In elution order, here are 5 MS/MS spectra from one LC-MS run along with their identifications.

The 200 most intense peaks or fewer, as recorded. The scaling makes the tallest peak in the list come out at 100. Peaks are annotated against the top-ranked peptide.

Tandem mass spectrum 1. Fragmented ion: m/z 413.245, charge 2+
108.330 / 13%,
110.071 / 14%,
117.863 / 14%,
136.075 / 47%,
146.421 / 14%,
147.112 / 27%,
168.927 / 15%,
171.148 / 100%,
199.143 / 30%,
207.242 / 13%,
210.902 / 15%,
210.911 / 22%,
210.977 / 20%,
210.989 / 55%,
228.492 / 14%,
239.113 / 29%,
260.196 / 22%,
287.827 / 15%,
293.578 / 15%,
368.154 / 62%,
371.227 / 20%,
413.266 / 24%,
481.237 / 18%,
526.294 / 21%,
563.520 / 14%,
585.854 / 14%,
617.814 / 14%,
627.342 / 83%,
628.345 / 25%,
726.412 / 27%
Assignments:
y1	147.11
y2	260.20
y4	526.29
y5	627.34
y6	726.41
b2	199.14
y3-H2O	371.23
a2	171.15
int TH	239.11
int THE	368.15
int THEL	481.24
imm H	110.07
y5 isotope	628.35
Putative peptide: VVTHELK
Assignment confidence: 98%
Also possible: none close

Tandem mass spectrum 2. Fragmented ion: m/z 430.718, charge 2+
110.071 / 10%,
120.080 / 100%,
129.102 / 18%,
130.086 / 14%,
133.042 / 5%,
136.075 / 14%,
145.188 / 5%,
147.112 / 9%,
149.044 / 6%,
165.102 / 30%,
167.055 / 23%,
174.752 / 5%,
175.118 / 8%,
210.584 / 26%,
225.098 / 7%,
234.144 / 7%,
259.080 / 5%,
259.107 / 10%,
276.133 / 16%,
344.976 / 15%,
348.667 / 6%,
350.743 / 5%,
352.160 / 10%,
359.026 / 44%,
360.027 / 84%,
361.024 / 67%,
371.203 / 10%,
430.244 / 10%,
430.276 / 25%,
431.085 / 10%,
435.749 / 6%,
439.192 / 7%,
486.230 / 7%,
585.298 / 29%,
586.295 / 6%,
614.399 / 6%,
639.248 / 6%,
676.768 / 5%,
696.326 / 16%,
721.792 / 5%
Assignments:
y1	147.11
y2	234.14
y3	371.20
y4	486.23
y5	585.30
b2	276.13
y1-H2O	129.10
y1-NH3	130.09
y6-NH3	696.33
y6-NH3++	348.67
b2-NH3	259.11
int VDH	352.16
int VDHS	439.19
imm H	110.07
imm F	120.08
Putative peptide: FQVDHSK
Assignment confidence: 99%
Also possible: none close

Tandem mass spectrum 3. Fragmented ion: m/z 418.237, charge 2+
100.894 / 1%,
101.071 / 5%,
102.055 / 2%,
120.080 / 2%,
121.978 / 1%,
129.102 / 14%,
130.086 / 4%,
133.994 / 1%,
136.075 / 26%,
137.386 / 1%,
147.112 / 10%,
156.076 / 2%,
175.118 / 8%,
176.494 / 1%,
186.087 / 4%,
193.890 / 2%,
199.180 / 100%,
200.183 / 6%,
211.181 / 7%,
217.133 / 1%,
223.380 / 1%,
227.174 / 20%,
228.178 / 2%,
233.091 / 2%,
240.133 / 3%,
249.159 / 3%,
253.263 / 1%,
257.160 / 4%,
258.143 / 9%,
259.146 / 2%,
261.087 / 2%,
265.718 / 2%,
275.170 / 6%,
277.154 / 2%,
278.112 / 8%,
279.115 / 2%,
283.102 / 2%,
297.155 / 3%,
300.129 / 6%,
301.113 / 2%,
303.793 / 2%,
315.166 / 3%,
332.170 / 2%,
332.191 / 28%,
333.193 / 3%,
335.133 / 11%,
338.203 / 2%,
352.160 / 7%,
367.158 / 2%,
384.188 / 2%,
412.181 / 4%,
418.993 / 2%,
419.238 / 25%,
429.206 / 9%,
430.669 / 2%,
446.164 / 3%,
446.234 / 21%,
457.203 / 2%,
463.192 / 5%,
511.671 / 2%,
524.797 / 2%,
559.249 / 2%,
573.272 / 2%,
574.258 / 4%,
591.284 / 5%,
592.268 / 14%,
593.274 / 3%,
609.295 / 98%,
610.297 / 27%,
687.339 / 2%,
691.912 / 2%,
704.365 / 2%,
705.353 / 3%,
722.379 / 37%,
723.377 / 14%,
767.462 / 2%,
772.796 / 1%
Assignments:
y1	147.11
y2	275.17
y3	332.19
y4	446.23
y5	609.30
y6	722.38
b2	227.17
y1-H2O	129.10
y1-NH3	130.09
y2-H2O	257.16
y2-NH3	258.14
y3-NH3	315.17
y4-NH3	429.21
y5-NH3	592.27
y6-NH3	705.35
a2	199.18
int GQ	186.09
int LY-CO	249.16
int LY	277.15
int YN	278.11
int NGQ	300.13
int YNG	335.13
int YNGQ	463.19
imm Q	101.07
imm Y	136.08
a2 isotope	200.18
b2 isotope	228.18
y2-NH3 isotope	259.15
int YN isotope	279.12
y3 isotope	333.19
y5-NH3 isotope	593.27
y5 isotope	610.30
y6 isotope	723.38
Putative peptide: LLYNGQK
Assignment confidence: 99%
Also possible: none close

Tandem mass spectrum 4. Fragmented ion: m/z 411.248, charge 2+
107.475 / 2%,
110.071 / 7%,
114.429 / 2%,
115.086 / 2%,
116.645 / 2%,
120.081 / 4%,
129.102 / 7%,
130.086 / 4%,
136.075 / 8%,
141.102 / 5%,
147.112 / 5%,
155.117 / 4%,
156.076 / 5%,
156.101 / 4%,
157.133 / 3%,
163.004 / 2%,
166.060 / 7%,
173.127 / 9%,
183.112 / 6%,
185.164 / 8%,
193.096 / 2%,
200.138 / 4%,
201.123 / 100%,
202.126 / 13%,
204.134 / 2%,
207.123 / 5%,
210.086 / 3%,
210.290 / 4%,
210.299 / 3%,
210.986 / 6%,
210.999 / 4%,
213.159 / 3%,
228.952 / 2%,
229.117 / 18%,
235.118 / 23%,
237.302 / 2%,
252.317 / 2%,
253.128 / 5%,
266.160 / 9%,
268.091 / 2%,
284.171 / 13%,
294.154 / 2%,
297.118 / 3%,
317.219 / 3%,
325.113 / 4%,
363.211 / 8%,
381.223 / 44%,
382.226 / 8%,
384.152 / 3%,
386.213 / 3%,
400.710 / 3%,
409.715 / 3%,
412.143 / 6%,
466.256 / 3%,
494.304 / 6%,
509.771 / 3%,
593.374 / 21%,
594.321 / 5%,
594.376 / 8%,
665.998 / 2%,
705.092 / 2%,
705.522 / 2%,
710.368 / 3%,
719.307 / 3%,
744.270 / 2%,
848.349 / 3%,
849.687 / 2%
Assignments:
y1	147.11
y2	284.17
y3	381.22
y4	494.30
y5	593.37
b2	229.12
y1-H2O	129.10
y1-NH3	130.09
y2-H2O	266.16
y3-H2O	363.21
a2	201.12
int IV-CO	185.16
int PH-CO	207.12
int IV	213.16
int PH	235.12
imm H	110.07
a2 isotope	202.13
y3 isotope	382.23
y5 isotope	594.38
Putative peptide: DIVLPHK
Assignment confidence: 99%
Also possible: none close

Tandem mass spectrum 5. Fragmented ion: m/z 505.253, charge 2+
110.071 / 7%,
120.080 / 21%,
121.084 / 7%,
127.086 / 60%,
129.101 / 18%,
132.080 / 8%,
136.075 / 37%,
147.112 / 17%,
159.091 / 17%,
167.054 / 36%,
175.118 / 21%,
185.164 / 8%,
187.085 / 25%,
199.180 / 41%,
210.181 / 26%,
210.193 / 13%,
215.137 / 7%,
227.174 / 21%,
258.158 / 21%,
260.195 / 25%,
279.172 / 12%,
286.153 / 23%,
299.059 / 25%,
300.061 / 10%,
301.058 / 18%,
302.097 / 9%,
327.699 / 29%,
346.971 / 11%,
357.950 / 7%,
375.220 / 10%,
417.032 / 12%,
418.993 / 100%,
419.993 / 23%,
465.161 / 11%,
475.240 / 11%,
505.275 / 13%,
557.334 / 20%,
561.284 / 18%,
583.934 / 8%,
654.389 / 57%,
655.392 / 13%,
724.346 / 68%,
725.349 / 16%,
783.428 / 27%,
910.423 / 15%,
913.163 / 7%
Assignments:
y1	147.11
y2	260.20
y3	375.22
y5	561.28
y6	724.35
y7	910.42
b2	286.15
y1-H2O	129.10
a2	258.16
int GED	302.10
int YGED	465.16
imm Y	136.08
imm W	159.09
y6 isotope	725.35
Putative peptide: VWYGEDLK
Assignment confidence: 99%
Also possible: none close

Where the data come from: Organism(s): Actinia fragacea. Cleaved with trypsin. Run on Q Exactive HF.